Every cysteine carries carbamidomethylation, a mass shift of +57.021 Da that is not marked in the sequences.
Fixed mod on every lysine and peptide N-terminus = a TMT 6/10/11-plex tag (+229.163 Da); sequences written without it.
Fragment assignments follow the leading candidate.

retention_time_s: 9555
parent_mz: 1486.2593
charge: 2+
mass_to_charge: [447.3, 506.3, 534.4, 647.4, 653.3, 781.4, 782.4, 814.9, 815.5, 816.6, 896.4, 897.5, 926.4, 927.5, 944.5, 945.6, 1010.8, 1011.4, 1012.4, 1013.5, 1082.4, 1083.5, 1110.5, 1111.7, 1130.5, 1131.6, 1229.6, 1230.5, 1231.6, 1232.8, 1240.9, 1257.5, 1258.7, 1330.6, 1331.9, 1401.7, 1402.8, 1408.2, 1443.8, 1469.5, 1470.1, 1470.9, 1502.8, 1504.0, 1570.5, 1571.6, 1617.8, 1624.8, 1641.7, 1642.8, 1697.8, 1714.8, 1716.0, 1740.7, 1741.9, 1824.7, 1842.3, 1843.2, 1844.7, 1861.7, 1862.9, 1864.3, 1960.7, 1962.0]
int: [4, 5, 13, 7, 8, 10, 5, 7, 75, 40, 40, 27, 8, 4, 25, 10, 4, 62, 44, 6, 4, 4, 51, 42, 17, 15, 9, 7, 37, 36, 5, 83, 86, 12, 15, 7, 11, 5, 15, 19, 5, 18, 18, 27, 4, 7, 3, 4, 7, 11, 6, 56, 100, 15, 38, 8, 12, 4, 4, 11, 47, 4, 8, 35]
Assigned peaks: [(447.3, "y2"), (534.4, "y3"), (647.4, "y4"), (815.5, "y6"), (944.5, "y7"), (1130.5, "y8"), (1231.6, "y9"), (1330.6, "y10"), (1401.7, "y11"), (1502.8, "y12"), (1617.8, "y13"), (1714.8, "y14"), (506.3, "b2"), (653.3, "b3"), (781.4, "b4"), (896.4, "b5"), (1011.4, "b6"), (1110.5, "b7"), (1257.5, "b8"), (1469.5, "b10"), (1570.5, "b11"), (1641.7, "b12"), (1740.7, "b13"), (926.4, "y7-18"), (1697.8, "y14-17"), (1624.8, "b12-17"), (1824.7, "b14-17"), (1082.4, "a7"), (1229.6, "a8"), (782.4, "b4 13C"), (816.6, "y6 13C"), (897.5, "b5 13C"), (945.6, "y7 13C"), (1012.4, "b6 13C"), (1111.7, "b7 13C"), (1131.6, "y8 13C"), (1232.8, "y9 13C")]
Best hit: EFFQDDVFPDTAVTWEPALSAK
Match confidence: 99%
Theoretical neutral mass: 2970.5057 Da | Backbone bonds with an ion: 18 of 21 | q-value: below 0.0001 | Protein's organism: Mus musculus | Residues the ladder does not order: E1-F2, P17-A18, A21-K22

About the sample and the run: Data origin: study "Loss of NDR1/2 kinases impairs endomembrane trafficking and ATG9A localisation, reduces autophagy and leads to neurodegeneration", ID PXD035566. Sample organism: Mus musculus. Sample details: strain: C57BL/6J background; material: hippocampus; time: postnatal day 20; extract: total proteome (phospho-enrichment flow-through), high-pH reversed-phase fraction; tmt mix: 5 control and 5 Ndr1/2 double knockout hippocampi; fraction: high-pH fraction 4. Proteins were digested with trypsin. Mass spectrometer: Orbitrap Eclipse. Fragmentation method: CID. The fragment scans are low resolution (about ±0.5 m/z).